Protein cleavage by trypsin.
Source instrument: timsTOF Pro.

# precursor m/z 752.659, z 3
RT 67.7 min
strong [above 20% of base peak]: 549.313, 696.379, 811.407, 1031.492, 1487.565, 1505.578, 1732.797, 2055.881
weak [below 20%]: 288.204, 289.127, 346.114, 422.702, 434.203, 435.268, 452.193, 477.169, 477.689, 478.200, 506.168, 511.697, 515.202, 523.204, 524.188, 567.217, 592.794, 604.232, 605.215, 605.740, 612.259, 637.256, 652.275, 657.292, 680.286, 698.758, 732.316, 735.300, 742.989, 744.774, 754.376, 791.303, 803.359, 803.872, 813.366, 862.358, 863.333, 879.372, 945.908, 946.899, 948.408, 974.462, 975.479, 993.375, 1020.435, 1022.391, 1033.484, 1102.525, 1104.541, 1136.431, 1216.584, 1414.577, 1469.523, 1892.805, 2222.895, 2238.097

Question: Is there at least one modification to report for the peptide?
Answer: Yes. Modification list: carbamidomethylation on C4 and carbamidomethylation on C8.

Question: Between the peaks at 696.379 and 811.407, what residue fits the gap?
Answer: It works out to 115.028, which fits aspartate (D) (residue mass 115.027).

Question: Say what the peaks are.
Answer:
- 288.204: y2 +LR
- 435.268: y3 +F
- 549.313: y4 +N
- 696.379: y5 +F
- 811.407: y6 +D
- 974.462: y7 +Y
- 1031.492: y8 +G
- 1102.525: y9 +A
- 1216.584: y10 +N
- 1732.797: y14
- 1892.805: y15 +C[Carbamidomethyl]
- 946.899: y15 2+
- 2055.881: y16 +Y
- 524.188: b4
- 652.275: b5 +K
- 680.286: y11-NH3 2+
- 506.168: b4-H2O
- 732.316: b6-NH3
- 862.358: b7-H2O
- 863.333: b7-NH3
- 1022.391: b8-H2O
- 511.697: b8-H2O 2+
- 1136.431: b9-H2O
- 604.232: b10-H2O 2+
- 346.114: int(C[Carbamidomethyl]NA)
- 452.193: int(YC[Carbamidomethyl]K)

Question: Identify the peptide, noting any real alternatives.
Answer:
1) EAYC[Carbamidomethyl]KPMC[Carbamidomethyl]NAGYDFNFLR (confidence 99%)